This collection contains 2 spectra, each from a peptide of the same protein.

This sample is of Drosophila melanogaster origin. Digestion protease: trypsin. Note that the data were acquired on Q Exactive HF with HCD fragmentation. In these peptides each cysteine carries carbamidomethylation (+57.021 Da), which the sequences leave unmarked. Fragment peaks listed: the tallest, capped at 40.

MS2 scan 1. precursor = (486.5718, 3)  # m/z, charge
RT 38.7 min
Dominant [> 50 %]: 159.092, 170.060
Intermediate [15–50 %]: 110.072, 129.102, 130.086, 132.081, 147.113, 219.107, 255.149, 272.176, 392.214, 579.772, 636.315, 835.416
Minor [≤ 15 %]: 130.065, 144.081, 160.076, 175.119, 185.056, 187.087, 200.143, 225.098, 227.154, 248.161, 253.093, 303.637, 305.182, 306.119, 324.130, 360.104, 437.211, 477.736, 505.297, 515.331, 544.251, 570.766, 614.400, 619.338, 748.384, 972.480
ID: WIADHSENLSGTK
Chance of being right: 0.99
Assignments: 110.072 immonium H, 129.102 y1-H2O, 130.086 y1-NH3, 147.113 y1, 159.092 immonium W, 225.098 int. HS, 248.161 y2, 253.093 int. DH, 272.176 a2, 305.182 y3, 324.130 int. ADH, 392.214 y4, 477.736 y9-H2O^2, 505.297 y5, 544.251 y10^2, 570.766 y11-H2O^2, 579.772 y11^2, 619.338 y6, 636.315 y12^2, 748.384 y7, 835.416 y8, 972.480 y9

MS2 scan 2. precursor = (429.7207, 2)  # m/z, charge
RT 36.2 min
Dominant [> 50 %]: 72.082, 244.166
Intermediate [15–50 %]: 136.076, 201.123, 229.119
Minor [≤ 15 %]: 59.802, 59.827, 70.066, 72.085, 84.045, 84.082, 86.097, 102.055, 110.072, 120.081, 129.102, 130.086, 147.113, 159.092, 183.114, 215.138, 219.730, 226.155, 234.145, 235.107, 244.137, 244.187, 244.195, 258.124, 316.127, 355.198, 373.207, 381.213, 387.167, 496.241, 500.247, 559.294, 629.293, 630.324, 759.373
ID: VEAWEPK
Chance of being right: 0.99
Assignments: 70.066 immonium P, 72.082 immonium V, 84.045 immonium E-H2O, 84.082 immonium K-NH3, 102.055 immonium E, 129.102 y1-H2O, 130.086 y1-NH3, 147.113 y1, 159.092 immonium W, 201.123 a2, 226.155 y2-H2O, 229.119 b2, 244.166 y2, 258.124 int. AW, 316.127 int. WE, 355.198 y3-H2O, 373.207 y3, 387.167 int. EAW, 559.294 y4, 630.324 y5, 759.373 y6

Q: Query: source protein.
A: NADH dehydrogenase [ubiquinone] 1 alpha subcomplex subunit 12 (ND-B17.2, Q9VQD7).

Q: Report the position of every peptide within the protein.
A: WIADHSENLSGTK (107-119), VEAWEPK (132-138).

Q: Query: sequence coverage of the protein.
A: Sequence coverage is 14% (20 of 142 residues).